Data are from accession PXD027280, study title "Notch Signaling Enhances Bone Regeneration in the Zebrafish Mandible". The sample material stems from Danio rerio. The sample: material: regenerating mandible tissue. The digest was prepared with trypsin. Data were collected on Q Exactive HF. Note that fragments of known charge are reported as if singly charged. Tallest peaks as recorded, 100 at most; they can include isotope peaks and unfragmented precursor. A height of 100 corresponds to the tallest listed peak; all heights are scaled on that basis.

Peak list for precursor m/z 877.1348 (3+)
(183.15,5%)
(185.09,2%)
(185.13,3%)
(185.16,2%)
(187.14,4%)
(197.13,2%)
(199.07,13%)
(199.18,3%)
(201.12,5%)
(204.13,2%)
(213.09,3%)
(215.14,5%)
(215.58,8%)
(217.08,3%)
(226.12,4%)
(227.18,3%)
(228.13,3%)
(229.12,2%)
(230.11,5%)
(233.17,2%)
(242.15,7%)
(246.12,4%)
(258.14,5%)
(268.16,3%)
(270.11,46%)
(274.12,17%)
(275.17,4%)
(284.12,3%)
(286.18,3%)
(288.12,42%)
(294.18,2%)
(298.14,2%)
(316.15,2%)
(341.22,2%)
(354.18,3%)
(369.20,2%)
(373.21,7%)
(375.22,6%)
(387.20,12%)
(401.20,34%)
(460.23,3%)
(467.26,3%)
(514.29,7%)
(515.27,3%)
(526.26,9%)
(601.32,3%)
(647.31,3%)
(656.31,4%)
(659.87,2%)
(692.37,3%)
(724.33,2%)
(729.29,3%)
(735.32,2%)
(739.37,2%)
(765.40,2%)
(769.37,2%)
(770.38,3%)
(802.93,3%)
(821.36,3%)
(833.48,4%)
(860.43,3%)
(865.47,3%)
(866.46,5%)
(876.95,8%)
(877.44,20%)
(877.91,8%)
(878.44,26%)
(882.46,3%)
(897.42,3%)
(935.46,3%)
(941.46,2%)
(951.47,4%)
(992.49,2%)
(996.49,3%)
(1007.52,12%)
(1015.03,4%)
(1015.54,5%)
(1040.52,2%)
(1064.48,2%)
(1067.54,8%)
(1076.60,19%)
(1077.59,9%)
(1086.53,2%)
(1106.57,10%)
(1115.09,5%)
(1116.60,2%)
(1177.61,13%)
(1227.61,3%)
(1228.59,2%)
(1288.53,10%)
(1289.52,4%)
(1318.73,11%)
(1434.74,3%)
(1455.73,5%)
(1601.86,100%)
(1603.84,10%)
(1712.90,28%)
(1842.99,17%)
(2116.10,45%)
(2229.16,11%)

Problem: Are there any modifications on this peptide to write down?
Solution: No reportable modification.

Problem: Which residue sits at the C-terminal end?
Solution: The residue is lysine (K).

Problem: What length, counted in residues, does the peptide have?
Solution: It has 24 residues.

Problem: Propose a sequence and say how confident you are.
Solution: DTALISWLQPADGGKPITNYIVEK (prob. 99%)

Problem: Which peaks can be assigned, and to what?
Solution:
internal-AL: 185.13
internal-IT-CO: 187.14
internal-IT-H2O: 197.13
b2-H2O+: 199.07
internal-LI-CO: 199.18
internal-IS: 201.12
internal-IT: 215.14
b2+: 217.08
internal-QP: 226.12
internal-LI: 227.18
internal-VE: 229.12
internal-LQ: 242.15
internal-SW-CO: 246.12
y2-H2O+: 258.14
internal-TAL-H2O: 268.16
b3-H2O+: 270.11
internal-SW: 274.12
internal-PAD: 284.12
internal-TAL: 286.18
b3+: 288.12
a4+: 373.21
y3+: 375.22
internal-ISW: 387.20
b4+: 401.20
b5+: 514.29
internal-PADGGK: 526.26
b6+: 601.32
y12++: 659.87
y6+: 765.40
y16++: 865.47
y7+: 866.46
b17++: 882.46
y18++: 1015.03
y18++ isotope: 1015.54
y9+: 1076.60
y20-NH3++: 1106.57
y20++: 1115.09
b22++: 1177.61
y12+: 1318.73
y15+: 1601.86
y16-NH3+: 1712.90
y17+: 1842.99
y19+: 2116.10
y20+: 2229.16

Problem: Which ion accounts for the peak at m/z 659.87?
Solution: The annotation at m/z 659.87 is y12++, which stands for the last 12 residues (GGKPITNYIVEK), charge 2+.

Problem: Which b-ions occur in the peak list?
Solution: b2, b3, b4, b5, b6, b17 and b22.

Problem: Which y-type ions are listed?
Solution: y3, y6, y7, y9, y12, y15, y16, y17, y18, y19 and y20.

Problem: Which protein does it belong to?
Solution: Titin isoform X1 (ttn.2, A0AC58GHF7), residues 15723 to 15746.